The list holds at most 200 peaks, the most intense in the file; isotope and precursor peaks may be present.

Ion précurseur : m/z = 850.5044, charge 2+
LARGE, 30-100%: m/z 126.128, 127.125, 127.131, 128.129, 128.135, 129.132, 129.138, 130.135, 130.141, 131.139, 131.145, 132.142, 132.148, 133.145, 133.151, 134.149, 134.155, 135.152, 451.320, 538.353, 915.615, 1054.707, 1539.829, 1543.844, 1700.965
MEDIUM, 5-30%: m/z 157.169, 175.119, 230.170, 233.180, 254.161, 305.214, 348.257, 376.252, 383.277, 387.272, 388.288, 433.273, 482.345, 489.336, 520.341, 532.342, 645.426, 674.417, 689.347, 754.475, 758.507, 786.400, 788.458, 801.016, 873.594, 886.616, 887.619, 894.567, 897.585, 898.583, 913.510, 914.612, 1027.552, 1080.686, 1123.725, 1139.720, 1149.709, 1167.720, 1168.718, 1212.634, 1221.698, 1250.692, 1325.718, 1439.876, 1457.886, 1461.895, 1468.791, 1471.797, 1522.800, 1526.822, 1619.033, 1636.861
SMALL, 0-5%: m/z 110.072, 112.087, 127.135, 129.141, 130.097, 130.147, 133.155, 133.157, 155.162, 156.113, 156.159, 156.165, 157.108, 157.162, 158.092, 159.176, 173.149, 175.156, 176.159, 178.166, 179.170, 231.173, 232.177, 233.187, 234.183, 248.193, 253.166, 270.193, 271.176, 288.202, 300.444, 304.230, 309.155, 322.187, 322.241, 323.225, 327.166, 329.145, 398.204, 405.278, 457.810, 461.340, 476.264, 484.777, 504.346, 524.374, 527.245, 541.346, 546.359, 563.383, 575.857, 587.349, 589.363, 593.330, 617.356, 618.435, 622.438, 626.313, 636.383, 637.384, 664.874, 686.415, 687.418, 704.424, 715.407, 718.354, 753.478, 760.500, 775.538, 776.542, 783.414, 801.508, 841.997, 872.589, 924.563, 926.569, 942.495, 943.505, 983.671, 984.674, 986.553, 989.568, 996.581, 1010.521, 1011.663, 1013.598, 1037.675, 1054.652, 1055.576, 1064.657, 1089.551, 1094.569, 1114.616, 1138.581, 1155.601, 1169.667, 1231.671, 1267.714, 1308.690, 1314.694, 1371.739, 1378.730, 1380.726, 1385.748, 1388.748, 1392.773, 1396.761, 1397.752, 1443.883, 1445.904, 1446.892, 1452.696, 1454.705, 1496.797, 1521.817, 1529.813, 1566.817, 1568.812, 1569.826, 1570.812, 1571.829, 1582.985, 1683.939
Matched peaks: 451.320: y1+ +K(tmtpro), 538.353: y2+ +S, 689.347: y3+ +C(triox), 786.400: y4+ +P, 942.495: y5+ +R, 1055.576: y6+ +I, 433.273: b1+ +(tmtpro)-Q, 532.342: b2+ +V, 645.426: b3+ +L, 758.507: b4+ +I, 914.612: b5+ +R, 457.810: b5++, 1011.663: b6+ +P, 520.341: y2-H2O+, 897.585: b5-NH3+, 1231.671: b8-H2O+, 405.278: a1+, 504.346: a2+, 886.616: a5+, 983.671: a6+, 841.997: p-NH3++, 383.277: internal-LIR, 482.345: internal-VLIR, 112.087: immonium R-NH3, 305.214: whole tag, 126.128: reporter ion, 127.125: reporter ion, 127.131: reporter ion, 127.135: reporter ion, 128.129: reporter ion, 128.135: reporter ion, 129.132: reporter ion, 129.138: reporter ion, 129.141: reporter ion, 130.135: reporter ion, 130.141: reporter ion, 130.147: reporter ion, 131.139: reporter ion, 131.145: reporter ion, 132.142: reporter ion, 132.148: reporter ion, 133.145: reporter ion, 133.151: reporter ion, 133.155: reporter ion, 133.157: reporter ion, 134.149: reporter ion, 134.155: reporter ion, 135.152: reporter ion, 984.674: a6+ 13C
Suggested sequence: (tmtpro)-QVLIRPC(triox)SK(tmtpro)
Confidence: fairly confident, 90%
Formula: C61[13C]14H132N16[15N]4O21S
Calculated mass: 1698.9948 Da
Mass error: -0.3 ppm
Protein match: Small ribosomal subunit protein uS8 (RPS15A, P62244)
Species: Homo sapiens

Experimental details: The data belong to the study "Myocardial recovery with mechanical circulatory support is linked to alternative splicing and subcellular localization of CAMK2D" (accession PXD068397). organism=Homo sapiens. Protease used: trypsin. Measurements were performed with Q Exactive HF-X as the instrument. Where isotope peaks gave a fragment's charge, it was converted to its singly charged m/z.